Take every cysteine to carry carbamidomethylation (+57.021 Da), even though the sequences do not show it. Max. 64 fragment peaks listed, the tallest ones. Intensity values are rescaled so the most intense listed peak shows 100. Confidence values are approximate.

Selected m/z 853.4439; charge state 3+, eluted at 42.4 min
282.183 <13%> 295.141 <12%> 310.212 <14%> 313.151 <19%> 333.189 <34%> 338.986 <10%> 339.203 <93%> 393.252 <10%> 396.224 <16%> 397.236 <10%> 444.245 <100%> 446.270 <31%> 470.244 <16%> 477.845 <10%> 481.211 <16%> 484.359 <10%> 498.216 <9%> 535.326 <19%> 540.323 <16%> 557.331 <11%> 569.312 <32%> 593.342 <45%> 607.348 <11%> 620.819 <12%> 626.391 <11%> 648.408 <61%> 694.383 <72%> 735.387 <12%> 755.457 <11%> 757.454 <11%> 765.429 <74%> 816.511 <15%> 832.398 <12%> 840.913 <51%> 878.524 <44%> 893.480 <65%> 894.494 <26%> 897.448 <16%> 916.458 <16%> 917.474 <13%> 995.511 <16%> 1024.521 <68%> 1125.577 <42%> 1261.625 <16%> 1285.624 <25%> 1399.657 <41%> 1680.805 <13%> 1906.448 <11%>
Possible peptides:
  MVPLQPVLPALNCTMQATFLTGR (0.99)
Chemical formula: C113H188N30O31S3 | Monoisotopic mass: 2557.3219 Da | Matched intensity: 69% | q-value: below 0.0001 | From protein: Type I phosphodiesterase/nucleotide pyrophosphatase family protein (MXAN_4303, Q1D4E5) | Position in protein: 33-55 | Order taken from the database: M1-Q5, P6-V7, P9-L11, Q16-A17, T21-R23
Interpreted peaks:
  333.189 y3
  446.270 y4
  593.342 y5
  694.383 y6
  893.480 y8
  1024.521 y9
  1125.577 y10
  1285.624 y11
  1399.657 y12
  1680.805 y15
  840.913 y15++
  897.448 y16++
  995.511 y18++
  569.312 b5
  765.429 b7
  878.524 b8
  832.398 y15-NH3++
  282.183 int LPA
  310.212 int VPL
  339.203 int PLQ
  396.224 int PALN
  535.326 int PLQPV
  648.408 int PLQPVL

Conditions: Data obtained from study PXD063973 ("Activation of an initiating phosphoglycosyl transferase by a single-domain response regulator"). This one is from Myxococcus xanthus DK 1622. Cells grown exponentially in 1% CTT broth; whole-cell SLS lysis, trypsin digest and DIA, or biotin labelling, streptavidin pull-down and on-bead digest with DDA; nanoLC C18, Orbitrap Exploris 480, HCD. Digestion enzyme: trypsin. Instrument = Orbitrap Exploris 480; fragmentation = HCD.